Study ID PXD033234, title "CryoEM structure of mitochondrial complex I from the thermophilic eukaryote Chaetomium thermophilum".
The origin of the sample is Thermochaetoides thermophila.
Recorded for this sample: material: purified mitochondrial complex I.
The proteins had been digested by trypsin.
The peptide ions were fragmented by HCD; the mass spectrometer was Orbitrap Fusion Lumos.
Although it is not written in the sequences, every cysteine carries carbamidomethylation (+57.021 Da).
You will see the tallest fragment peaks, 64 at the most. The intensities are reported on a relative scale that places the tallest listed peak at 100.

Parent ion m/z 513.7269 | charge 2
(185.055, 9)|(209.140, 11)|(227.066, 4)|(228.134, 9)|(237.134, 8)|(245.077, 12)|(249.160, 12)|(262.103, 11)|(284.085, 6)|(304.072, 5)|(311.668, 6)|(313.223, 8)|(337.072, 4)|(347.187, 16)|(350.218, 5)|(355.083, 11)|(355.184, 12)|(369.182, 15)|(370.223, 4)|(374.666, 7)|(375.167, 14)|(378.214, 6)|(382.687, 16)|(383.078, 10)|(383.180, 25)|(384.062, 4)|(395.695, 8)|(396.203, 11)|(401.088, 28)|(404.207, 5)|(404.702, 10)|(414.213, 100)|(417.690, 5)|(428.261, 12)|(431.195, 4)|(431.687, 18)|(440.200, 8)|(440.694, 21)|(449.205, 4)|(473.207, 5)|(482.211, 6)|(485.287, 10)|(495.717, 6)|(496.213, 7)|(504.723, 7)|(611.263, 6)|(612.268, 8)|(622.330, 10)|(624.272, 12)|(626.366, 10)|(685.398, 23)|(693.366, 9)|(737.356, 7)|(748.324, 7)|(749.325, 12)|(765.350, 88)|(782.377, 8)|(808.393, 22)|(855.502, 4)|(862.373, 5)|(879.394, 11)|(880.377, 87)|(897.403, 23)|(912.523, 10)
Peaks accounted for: 262.103 = y2, 401.088 = y3, 414.213 = b3, 626.366 = b5, 765.350 = b6, 383.180 = b6²⁺, 880.377 = b7, 440.694 = b7²⁺, 245.077 = y2-NH3, 383.078 = y3-H2O, 384.062 = y3-NH3, 396.203 = b3-H2O, 862.373 = b7-H2O, 431.687 = b7-H2O²⁺, 249.160 = a2, 737.356 = a6, 504.723 = precursor-H2O²⁺, 209.140 = internal HV-CO, 237.134 = internal HV, 350.218 = internal LHV
Best candidate: YLHVLDDQ and an aluminium ion in place of three protons (+23.958 Da), position not fixed by the fragments
Reliability: 0.90
Taxon: Chaetomium thermophilum | Observed mass: 1025.439 Da